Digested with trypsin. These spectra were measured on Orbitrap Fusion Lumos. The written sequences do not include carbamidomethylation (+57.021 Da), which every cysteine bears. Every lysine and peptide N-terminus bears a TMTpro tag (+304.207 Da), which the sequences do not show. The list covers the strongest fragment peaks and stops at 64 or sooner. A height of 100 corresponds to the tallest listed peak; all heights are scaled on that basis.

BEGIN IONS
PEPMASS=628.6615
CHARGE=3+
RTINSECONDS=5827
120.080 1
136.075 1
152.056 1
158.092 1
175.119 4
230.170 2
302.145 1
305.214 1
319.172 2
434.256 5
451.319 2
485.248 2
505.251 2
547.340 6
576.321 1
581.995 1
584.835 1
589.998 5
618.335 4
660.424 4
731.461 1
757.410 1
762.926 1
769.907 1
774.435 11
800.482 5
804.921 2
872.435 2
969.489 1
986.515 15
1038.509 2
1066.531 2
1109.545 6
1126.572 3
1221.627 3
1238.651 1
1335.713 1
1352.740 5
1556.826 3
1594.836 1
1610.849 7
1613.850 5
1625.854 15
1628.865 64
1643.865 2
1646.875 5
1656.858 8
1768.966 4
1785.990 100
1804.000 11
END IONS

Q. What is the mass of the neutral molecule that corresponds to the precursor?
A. 1882.963 Da, calculated as (m/z − 1.00728) × 3.

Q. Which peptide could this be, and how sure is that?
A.
#1 EILAS(ph)PDRLWGSR (almost certain)

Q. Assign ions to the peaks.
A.
158.092 y1-NH3
175.119 y1
302.145 y3-NH3
305.214 whole tag
319.172 y3
434.256 b1
485.248 y8-NH3^2
505.251 y4
547.340 b2
584.835 b8-H3PO4^2
618.335 y5
660.424 b3
731.461 b4
757.410 y6-NH3
762.926 b11-H3PO4^2
774.435 y6
800.482 b5-H3PO4
872.435 y7-NH3
969.489 y8-NH3
986.515 y8
1126.572 y10-H3PO4
1352.740 y12-H3PO4

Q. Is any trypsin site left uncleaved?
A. Number missed: 1, directly after R8.

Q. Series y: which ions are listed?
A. y1, y3, y4, y5, y6 and y8.

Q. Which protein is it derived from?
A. 182 kDa tankyrase-1-binding protein (Tnks1bp1, P58871), residues 174 to 186.